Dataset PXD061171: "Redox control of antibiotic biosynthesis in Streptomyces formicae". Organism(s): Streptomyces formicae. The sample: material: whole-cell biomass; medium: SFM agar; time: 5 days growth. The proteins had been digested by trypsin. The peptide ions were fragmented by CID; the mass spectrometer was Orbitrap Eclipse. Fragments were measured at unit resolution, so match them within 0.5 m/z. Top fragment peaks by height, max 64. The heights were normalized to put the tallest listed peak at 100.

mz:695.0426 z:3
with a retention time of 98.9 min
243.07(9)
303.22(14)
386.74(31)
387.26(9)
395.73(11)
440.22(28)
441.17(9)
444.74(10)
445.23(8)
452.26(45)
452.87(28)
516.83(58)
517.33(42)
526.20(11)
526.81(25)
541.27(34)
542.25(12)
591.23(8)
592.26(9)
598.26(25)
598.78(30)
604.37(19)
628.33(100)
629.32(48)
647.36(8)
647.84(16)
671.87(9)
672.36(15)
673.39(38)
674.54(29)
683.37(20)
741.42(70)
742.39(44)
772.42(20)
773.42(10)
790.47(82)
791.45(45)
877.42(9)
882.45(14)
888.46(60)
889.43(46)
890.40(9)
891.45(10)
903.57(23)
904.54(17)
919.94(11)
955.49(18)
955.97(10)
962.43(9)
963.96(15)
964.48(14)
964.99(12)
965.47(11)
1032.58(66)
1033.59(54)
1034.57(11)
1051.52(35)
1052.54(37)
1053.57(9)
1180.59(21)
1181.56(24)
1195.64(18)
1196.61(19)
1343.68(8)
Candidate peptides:
  (+304.21)-EGLSVLEYFISTHGAR, probability 0.99
Modifications: a TMTpro tag on the N-terminus | Molecular formula: C88[13C]7H148N22[15N]2O28 | Theoretical neutral mass: 2082.1070 Da | Share of listed intensity explained: 66% | Backbone bonds with an ion: 12 of 15 | Residues whose order the peaks leave open: E1-L3, S4-V5
Fragment assignments: 303.22 [y3 +GAR] | 440.22 [y4 +H] | 541.27 [y5 +T] | 628.33 [y6 +S] | 741.42 [y7 +I] | 888.46 [y8 +F] | 444.74 [y8^2] | 1051.52 [y9 +Y] | 526.20 [y9^2] | 1180.59 [y10 +E] | 591.23 [y10^2] | 647.36 [y11^2 +L] | 604.37 [b3 +(+304.21)-EGL] | 790.47 [b5 +SV] | 903.57 [b6 +L] | 452.26 [b6^2] | 1032.58 [b7 +E] | 516.83 [b7^2] | 1195.64 [b8 +Y] | 598.78 [b8^2] | 672.36 [b9^2 +F] | 891.45 [b13^2] | 919.94 [b14^2 +G] | 955.49 [b15^2 +A] | 673.39 [b4-H2O] | 772.42 [b5-H2O or b11^2] | 441.17 [y4 iso1] | 542.25 [y5 iso1] | 629.32 [y6 iso1] | 742.39 [y7 iso1] | 791.45 [b5 iso1] | 1033.59 [b7 iso1]